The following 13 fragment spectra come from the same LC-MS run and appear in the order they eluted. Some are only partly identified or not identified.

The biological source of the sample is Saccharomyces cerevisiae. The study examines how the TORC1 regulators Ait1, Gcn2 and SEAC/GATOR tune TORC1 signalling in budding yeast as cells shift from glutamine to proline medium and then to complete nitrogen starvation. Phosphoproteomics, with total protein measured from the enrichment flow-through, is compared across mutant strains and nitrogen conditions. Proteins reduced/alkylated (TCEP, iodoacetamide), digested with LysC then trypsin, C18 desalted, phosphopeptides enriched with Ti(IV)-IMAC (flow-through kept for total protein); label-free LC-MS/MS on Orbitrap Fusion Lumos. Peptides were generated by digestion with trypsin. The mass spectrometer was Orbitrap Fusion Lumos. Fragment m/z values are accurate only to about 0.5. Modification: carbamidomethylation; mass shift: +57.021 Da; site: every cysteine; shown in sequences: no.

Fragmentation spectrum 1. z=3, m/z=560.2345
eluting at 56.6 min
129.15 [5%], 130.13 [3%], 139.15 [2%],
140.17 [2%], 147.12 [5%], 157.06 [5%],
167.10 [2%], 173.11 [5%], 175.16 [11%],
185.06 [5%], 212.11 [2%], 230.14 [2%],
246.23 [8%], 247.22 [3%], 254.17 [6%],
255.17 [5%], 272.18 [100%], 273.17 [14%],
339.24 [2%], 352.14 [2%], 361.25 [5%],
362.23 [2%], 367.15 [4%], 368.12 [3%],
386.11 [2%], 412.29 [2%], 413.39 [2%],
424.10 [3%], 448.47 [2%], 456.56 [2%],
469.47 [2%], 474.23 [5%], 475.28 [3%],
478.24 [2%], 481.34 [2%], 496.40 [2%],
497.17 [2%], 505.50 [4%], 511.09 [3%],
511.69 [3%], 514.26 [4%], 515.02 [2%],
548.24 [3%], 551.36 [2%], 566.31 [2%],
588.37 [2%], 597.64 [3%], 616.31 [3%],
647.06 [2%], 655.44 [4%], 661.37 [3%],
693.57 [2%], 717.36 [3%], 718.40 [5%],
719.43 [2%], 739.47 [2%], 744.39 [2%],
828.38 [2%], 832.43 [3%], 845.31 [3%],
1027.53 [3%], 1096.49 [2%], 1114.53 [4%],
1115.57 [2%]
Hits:
1) PSS(+79.97)LTKTES(+79.97)NSDPR (confidence 40%)
2) PSS(+79.97)LTKT(+79.97)ESNSDPR (confidence 25%)
3) PSS(+79.97)LT(+79.97)KTESNSDPR (confidence 10%)
4) PS(+79.97)SLTKTES(+79.97)NSDPR (confidence 5%)
Identified fragments for the first candidate: b2-H2O = 167.10, y1 = 175.16, b2 = 185.06, y2 = 272.18, b3 = 352.14, b4-H3PO4 = 367.15, y4 = 474.23, y5 = 588.37, b11-H3PO4²⁺ = 597.64

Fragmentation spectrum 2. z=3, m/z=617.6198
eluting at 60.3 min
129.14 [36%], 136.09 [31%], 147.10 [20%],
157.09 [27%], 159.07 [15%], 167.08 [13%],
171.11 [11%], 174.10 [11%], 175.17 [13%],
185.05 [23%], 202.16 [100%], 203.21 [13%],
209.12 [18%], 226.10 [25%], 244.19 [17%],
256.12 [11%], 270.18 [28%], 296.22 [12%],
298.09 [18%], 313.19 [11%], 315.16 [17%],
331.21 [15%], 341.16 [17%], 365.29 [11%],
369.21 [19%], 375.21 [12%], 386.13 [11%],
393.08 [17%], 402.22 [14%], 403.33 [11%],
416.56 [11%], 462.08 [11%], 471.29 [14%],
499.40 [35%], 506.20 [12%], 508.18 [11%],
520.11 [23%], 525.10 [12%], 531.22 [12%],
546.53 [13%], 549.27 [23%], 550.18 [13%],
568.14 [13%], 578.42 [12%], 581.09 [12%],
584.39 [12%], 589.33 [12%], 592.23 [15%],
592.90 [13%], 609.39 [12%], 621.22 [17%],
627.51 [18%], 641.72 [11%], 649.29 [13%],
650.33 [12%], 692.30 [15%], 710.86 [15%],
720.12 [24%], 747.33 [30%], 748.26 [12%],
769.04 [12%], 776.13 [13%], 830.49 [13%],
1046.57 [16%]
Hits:
1) SNIALAHSET(+79.97)PTSSNNK (confidence 90%)
2) SNIALAHS(+79.97)ETPTSSNNK (confidence 10%)
Explained intensity: 40%
Bond coverage: 10 of 16
Identified fragments for the first candidate: y1-H2O = 129.14, y1 = 147.10, a2 = 174.10, b2-NH3 = 185.05, b2 = 202.16, b3-NH3 = 298.09, b3 = 315.16, b4-NH3 = 369.21, y3 = 375.21, b4 = 386.13, a5 = 471.29, b5 = 499.40, y5-H2O = 531.22, y5 = 549.27, y11-H3PO4²⁺ or b11-H2O²⁺ = 592.23, y11²⁺ = 641.72, y6 = 650.33, y7 = 747.33, y7 iso1 = 748.26, y14²⁺ = 769.04

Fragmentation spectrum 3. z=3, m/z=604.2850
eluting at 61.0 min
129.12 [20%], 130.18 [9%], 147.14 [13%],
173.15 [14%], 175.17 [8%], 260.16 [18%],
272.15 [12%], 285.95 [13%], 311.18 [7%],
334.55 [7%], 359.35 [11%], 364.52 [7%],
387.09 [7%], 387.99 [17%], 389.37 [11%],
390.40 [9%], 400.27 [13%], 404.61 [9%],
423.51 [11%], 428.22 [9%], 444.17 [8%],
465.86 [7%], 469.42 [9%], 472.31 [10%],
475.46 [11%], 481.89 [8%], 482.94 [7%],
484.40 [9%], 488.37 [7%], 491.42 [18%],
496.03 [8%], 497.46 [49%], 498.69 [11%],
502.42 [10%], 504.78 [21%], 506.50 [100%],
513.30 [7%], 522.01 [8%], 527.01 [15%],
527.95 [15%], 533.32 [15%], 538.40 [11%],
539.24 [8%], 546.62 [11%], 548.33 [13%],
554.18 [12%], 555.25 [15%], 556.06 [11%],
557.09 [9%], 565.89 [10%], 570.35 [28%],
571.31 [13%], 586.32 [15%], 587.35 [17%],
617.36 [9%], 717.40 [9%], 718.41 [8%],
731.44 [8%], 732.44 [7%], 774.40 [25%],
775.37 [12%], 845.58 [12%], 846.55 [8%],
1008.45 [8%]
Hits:
1) NS(+79.97)SHSNTGTAGFGLKPR (confidence 35%)
2) NSS(+79.97)HSNTGTAGFGLKPR (confidence 25%)
3) NSSHS(+79.97)NTGTAGFGLKPR (confidence 25%)
4) NSSHSNT(+79.97)GTAGFGLKPR (confidence 10%)
Identified fragments for the first candidate: y1 = 175.17, y2 = 272.15, y6²⁺ = 359.35, y3 = 400.27, b7²⁺ = 404.61, y8²⁺ = 423.51, y10²⁺ = 502.42, y4 = 513.30, y5 = 570.35, y5 iso1 = 571.31, y6 = 717.40, y7 = 774.40, y7 iso1 = 775.37, y8 = 845.58, y8 iso1 = 846.55

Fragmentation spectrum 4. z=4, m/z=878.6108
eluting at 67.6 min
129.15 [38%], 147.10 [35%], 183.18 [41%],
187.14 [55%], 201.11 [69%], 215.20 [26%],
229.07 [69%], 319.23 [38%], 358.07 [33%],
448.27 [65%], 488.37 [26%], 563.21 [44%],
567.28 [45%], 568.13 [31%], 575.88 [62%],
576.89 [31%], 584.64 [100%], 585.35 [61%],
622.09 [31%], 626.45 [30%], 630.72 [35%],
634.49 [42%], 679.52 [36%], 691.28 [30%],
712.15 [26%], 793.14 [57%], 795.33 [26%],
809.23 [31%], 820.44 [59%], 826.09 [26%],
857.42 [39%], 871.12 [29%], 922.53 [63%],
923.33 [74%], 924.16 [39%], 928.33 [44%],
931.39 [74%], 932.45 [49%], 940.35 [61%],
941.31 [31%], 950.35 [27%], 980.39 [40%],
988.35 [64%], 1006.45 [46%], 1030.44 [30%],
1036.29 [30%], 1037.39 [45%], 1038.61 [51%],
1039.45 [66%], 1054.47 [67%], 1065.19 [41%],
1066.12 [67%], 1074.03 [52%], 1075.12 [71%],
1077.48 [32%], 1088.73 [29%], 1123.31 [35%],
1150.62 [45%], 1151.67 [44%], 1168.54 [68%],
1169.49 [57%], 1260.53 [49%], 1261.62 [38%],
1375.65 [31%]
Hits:
1) EVDEHSNENNVATLNNEEDGGS(+79.97)AGEEKDEGDK (confidence 99%)
Explained intensity: 33%
Bond coverage: 14 of 31
Identified fragments: y1-H2O = 129.15, y1 = 147.10, a2 = 201.11, y3 = 319.23, y4 = 448.27, y5 = 563.21, b11²⁺ = 634.49, y6 = 691.28, y7 = 820.44, y17²⁺ = 923.33, b8 = 940.35, b8 iso1 = 941.31, y18²⁺ = 980.39, y9 = 1006.45, b9 = 1054.47, y10 = 1077.48, y21²⁺ = 1123.31, b10 = 1168.54, b10 iso1 = 1169.49, y14-H3PO4 = 1375.65

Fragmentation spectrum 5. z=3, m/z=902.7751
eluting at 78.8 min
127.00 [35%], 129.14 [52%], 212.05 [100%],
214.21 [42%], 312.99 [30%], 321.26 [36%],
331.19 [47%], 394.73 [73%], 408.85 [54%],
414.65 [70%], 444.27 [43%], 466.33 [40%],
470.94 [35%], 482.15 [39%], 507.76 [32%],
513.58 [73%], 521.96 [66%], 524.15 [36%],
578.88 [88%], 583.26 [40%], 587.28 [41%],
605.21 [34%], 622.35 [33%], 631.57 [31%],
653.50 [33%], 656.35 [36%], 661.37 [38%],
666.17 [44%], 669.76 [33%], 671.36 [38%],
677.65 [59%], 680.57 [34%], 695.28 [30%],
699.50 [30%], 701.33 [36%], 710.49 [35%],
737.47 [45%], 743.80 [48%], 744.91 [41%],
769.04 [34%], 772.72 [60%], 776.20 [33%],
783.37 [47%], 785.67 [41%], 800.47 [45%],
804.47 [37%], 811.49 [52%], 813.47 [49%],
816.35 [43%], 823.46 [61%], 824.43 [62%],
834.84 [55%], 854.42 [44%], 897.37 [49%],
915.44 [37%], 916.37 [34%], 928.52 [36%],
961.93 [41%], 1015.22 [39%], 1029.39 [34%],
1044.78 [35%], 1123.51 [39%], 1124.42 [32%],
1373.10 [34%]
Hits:
1) PNTHTQHVQISEPNPVNTLST(+79.97)PSK (confidence 80%)
2) PNTHTQHVQISEPNPVNTLS(+79.97)TPSK (confidence 15%)
Identified fragments for the first candidate: b2 = 212.05, y3 = 331.19, b7²⁺ = 408.85, b10²⁺ = 578.88, b11²⁺ = 622.35, y14²⁺ = 776.20, y7 = 813.47, b7 = 816.35, b8 = 915.44, y9-H3PO4 = 928.52, y10 = 1123.51, y10 iso1 = 1124.42

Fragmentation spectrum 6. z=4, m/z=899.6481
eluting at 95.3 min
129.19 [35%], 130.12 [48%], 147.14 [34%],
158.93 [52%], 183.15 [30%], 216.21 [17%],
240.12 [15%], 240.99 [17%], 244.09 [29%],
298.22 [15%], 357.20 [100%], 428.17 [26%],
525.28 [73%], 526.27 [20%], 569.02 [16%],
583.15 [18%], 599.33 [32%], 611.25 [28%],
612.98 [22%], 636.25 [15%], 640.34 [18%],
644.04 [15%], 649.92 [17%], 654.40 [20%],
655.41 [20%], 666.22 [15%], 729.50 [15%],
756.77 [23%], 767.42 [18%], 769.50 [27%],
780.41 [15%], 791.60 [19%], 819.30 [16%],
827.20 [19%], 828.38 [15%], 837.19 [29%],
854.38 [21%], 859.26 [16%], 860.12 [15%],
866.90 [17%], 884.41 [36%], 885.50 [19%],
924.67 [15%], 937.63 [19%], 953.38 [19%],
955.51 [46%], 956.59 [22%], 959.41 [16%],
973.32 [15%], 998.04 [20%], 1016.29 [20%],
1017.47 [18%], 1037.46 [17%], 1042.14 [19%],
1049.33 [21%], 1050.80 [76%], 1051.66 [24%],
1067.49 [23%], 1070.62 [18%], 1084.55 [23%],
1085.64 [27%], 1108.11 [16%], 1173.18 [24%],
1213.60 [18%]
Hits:
1) KSS(+79.97)DIDQVNNAEDPSRDTSGWEEADDEPAPIK (confidence 75%)
2) KS(+79.97)SDIDQVNNAEDPSRDTSGWEEADDEPAPIK (confidence 25%)
Identified fragments for the first candidate: y1-H2O = 129.19, y1-NH3 = 130.12, y1 = 147.14, immonium W = 158.93, b2 = 216.21, y3 = 357.20, y5 = 525.28, y5 iso1 = 526.27, b5 = 611.25, y6 = 654.40, y7 = 769.50, b7 = 854.38, y8 = 884.41, y8 iso1 = 885.50, b8 = 953.38, y9 = 955.51, y9 iso1 = 956.59, y19²⁺ = 1050.80, b9 = 1067.49, b19²⁺ = 1070.62, y10 = 1084.55, y20²⁺ = 1108.11, y11 = 1213.60

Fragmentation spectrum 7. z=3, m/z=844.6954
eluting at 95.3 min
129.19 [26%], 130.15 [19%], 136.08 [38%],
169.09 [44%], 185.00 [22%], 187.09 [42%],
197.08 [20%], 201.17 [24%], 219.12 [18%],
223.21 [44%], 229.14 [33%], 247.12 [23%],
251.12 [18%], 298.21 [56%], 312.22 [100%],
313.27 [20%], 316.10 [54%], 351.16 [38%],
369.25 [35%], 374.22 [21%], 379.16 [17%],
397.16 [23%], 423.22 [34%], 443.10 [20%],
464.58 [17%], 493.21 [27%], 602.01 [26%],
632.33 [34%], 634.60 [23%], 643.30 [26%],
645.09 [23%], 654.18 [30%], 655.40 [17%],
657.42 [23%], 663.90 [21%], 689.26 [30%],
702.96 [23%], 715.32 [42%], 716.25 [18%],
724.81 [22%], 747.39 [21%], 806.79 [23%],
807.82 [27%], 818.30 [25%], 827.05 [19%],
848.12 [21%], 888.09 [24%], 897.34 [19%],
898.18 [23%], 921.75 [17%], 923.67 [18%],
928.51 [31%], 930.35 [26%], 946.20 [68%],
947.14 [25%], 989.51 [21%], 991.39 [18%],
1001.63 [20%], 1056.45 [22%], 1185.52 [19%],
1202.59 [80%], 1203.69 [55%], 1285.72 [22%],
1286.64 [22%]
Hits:
1) EGEVEPVDMYT(+79.97)PDTAADEEARK (confidence 98%)
Explained intensity: 40%
Bond coverage: 8 of 21
Identified fragments: y1-H2O = 129.19, immonium Y = 136.08, b2-H2O = 169.09, b2 = 187.09, b3-H2O = 298.21, b3 = 316.10, y3 = 374.22, b4-H2O = 397.16, y11²⁺ = 602.01, y5 = 632.33, y12-H3PO4²⁺ = 643.30, y17³⁺ = 663.90, y13-H3PO4²⁺ = 724.81, y6 = 747.39, y7 = 818.30, y15-H3PO4²⁺ = 848.12, y15-H2O²⁺ = 888.09, y15²⁺ or y16-H3PO4²⁺ = 897.34, y16²⁺ or y17-H3PO4²⁺ = 946.20, y11 = 1202.59, y11 iso1 = 1203.69

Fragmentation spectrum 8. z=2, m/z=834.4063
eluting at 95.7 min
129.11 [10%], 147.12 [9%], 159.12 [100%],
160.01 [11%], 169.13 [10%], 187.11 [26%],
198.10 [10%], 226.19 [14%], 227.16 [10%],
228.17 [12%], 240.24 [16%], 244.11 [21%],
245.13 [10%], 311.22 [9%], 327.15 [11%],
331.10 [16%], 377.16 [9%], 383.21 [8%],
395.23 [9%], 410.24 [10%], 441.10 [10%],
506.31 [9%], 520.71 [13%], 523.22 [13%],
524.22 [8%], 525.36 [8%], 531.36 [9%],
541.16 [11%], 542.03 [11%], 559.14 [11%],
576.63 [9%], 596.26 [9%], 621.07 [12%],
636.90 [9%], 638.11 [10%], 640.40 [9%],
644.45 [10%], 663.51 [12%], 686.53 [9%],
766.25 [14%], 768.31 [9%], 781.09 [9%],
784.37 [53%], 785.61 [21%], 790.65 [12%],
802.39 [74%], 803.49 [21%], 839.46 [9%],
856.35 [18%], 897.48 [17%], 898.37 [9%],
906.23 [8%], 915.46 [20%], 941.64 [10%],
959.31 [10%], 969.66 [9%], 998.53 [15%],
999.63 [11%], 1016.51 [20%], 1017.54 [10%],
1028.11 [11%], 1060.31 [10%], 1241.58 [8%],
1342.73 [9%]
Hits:
1) INT(+79.97)NETLPSSLSSPK (confidence 95%)
Explained intensity: 41%
Bond coverage: 9 of 14
Identified fragments: y1-H2O = 129.11, y1 = 147.12, y2-H2O = 226.19, b2 = 228.17, y2 = 244.11, b3-H3PO4 = 311.22, y3 = 331.10, b4 = 523.22, y5 = 531.36, b7-H3PO4 = 768.31, y8-H2O = 784.37, y8 = 802.39, y8 iso1 = 803.49, y9-H2O = 897.48, y9-H2O iso1 = 898.37, y9 = 915.46, y10-H2O = 998.53, y10-H2O iso1 = 999.63, y10 = 1016.51, y10 iso1 = 1017.54, y12-H2O = 1241.58, y13-H3PO4 = 1342.73

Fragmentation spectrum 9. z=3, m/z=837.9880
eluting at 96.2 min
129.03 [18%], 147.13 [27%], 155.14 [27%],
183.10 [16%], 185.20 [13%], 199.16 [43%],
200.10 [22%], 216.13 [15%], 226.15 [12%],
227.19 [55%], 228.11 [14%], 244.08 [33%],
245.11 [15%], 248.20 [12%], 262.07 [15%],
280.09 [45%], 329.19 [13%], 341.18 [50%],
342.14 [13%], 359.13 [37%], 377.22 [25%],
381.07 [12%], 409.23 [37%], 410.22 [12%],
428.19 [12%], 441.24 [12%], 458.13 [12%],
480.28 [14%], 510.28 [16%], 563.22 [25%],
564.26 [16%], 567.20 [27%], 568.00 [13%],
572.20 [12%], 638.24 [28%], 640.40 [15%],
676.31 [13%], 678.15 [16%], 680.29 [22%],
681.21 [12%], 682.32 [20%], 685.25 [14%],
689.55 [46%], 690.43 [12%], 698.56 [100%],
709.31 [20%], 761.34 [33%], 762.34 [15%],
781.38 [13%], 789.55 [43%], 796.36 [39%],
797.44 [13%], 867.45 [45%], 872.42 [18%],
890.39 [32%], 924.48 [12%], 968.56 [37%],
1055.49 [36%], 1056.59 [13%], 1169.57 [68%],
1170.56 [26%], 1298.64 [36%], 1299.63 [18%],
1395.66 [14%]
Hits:
1) NEDVNIDSNQS(+79.97)DIET(+79.97)DGETEK (confidence 60%)
2) NEDVNIDS(+79.97)NQSDIET(+79.97)DGETEK (confidence 30%)
3) NEDVNIDS(+79.97)NQS(+79.97)DIETDGETEK (confidence 5%)
Identified fragments for the first candidate: y1-H2O = 129.03, y1 = 147.13, a2 = 216.13, b2-H2O = 226.15, b2 = 244.08, b3-H2O = 341.18, b3 = 359.13, y3 = 377.22, b4-NH3 = 441.24, b4 = 458.13, y5 = 563.22, b5 = 572.20, y6 = 678.15, b6 = 685.25, y7-H3PO4 = 761.34, y7-H3PO4 iso1 = 762.34, y8-H3PO4 = 890.39

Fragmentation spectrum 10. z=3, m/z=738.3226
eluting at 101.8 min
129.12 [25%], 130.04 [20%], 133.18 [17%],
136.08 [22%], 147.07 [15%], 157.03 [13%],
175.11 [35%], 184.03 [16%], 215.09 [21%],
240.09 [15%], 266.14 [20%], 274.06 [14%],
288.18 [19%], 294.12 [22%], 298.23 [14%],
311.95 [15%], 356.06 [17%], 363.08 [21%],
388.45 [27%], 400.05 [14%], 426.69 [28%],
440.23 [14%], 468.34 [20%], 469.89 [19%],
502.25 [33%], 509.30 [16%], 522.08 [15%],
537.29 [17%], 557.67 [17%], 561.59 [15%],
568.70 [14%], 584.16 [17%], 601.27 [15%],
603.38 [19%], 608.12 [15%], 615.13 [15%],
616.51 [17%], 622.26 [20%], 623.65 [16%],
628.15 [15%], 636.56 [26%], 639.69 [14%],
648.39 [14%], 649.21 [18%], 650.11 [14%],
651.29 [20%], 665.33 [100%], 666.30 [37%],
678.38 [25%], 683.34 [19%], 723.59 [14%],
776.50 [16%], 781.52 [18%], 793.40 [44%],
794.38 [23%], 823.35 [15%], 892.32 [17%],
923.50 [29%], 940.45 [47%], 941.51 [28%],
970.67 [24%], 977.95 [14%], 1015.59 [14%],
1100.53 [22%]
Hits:
1) S(+79.97)STPLSGAASSSCFQYNNVR (confidence 35%)
2) SS(+79.97)TPLSGAASSSCFQYNNVR (confidence 35%)
3) SST(+79.97)PLSGAASSSCFQYNNVR (confidence 20%)
Identified fragments for the first candidate: immonium Y = 136.08, b2-H3PO4 = 157.03, y1 = 175.11, y2 = 274.06, b3 = 356.06, b5-H3PO4 = 468.34, y4 = 502.25, y5 = 665.33, y5 iso1 = 666.30, b8-H3PO4 = 683.34, y6 = 793.40, y6 iso1 = 794.38, y7 = 940.45, y7 iso1 = 941.51, y8 = 1100.53

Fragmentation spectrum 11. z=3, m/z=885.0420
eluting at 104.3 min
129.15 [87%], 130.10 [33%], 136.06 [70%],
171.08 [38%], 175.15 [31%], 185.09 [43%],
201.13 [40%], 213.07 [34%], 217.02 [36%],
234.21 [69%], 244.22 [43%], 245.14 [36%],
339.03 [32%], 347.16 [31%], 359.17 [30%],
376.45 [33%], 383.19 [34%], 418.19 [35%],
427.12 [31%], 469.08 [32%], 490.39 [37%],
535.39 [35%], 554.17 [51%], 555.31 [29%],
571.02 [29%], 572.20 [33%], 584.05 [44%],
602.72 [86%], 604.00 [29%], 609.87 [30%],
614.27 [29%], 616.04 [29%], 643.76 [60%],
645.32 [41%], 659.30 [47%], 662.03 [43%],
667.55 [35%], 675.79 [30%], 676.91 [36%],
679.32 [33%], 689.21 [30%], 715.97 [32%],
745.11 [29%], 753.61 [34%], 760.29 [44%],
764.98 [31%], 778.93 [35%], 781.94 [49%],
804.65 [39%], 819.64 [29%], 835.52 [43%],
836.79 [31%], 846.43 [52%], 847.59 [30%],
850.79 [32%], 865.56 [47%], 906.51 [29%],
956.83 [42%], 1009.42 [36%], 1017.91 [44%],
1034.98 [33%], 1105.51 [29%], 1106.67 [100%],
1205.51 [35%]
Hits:
1) VASM(+15.99)NSASLQDEAEPYDS(+79.97)DEAISK (confidence 85%)
Explained intensity: 12%
Bond coverage: 5 of 23
Identified fragments: immonium Y = 136.06, b2 = 171.08, y2 = 234.21, y3 = 347.16, y4 = 418.19, b12-H2O²⁺ = 616.04, y6 = 662.03

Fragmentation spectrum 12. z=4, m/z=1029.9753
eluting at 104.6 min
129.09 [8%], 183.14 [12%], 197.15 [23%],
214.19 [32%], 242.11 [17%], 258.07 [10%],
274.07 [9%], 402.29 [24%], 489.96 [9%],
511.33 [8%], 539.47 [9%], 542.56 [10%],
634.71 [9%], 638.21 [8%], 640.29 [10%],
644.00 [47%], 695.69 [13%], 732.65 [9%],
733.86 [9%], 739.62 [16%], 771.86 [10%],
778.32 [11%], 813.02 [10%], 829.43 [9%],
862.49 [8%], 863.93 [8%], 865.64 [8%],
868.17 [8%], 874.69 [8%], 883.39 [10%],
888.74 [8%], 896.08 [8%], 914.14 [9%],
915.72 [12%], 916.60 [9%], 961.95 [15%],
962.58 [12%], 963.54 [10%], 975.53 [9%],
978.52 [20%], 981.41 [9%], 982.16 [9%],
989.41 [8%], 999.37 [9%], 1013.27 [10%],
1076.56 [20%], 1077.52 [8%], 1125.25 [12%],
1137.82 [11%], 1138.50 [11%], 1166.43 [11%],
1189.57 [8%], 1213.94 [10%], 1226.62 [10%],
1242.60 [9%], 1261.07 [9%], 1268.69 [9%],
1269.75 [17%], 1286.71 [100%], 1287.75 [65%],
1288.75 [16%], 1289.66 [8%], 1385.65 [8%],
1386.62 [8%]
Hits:
1) QLGPPFEHASNNDNAGDTEAES(+79.97)LQEVPLNTETNDVRK (confidence 85%)
Explained intensity: 43%
Bond coverage: 8 of 36
Identified fragments: y1-H2O = 129.09, a2 = 214.19, b2 = 242.11, y3 = 402.29, b6 = 640.29, y11²⁺ = 644.00, y16²⁺ = 961.95, y8 = 962.58, y18-H3PO4²⁺ = 1013.27, y9 = 1076.56, y11-H2O = 1268.69, y11 = 1286.71, y11 iso1 = 1287.75, y12 = 1385.65, y12 iso1 = 1386.62

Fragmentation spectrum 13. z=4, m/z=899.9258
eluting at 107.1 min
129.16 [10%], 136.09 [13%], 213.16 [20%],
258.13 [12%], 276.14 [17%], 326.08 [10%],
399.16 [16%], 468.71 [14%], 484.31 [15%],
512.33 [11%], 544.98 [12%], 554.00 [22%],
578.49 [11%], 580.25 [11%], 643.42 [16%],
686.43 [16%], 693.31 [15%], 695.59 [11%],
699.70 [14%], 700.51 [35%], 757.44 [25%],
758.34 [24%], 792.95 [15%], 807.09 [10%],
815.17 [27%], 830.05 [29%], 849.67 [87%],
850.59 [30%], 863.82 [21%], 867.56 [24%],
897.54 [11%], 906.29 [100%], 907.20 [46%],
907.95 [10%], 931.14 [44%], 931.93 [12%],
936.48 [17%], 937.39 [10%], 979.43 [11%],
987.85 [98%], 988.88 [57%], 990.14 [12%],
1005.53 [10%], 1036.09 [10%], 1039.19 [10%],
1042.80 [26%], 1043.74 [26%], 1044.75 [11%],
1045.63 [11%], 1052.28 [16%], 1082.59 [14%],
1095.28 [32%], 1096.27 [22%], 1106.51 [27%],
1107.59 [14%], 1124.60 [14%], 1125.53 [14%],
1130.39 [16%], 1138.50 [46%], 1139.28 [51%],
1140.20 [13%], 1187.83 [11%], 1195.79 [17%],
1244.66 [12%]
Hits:
1) VNNDHINESTVSSQYLS(+79.97)DDNELSLRPATERI (confidence 98%)
Explained intensity: 43%
Bond coverage: 10 of 30
Identified fragments: immonium Y = 136.09, y3-H2O = 399.16, b8²⁺ = 468.71, b9²⁺ = 512.33, y10²⁺ = 578.49, b5 = 580.25, y6 = 686.43, b6 = 693.31, y14²⁺ = 815.17, y15-H3PO4²⁺ = 849.67, y16-H3PO4²⁺ = 906.29, y24³⁺ = 931.14, b8 = 936.48, b8 iso1 = 937.39, y17-H3PO4²⁺ = 987.85, b9-H2O = 1005.53, y9 or b18²⁺ = 1042.80, y19-H3PO4²⁺ = 1095.28, b10-H2O = 1106.51, b10-H2O iso1 = 1107.59, b10 = 1124.60, y20²⁺ = 1187.83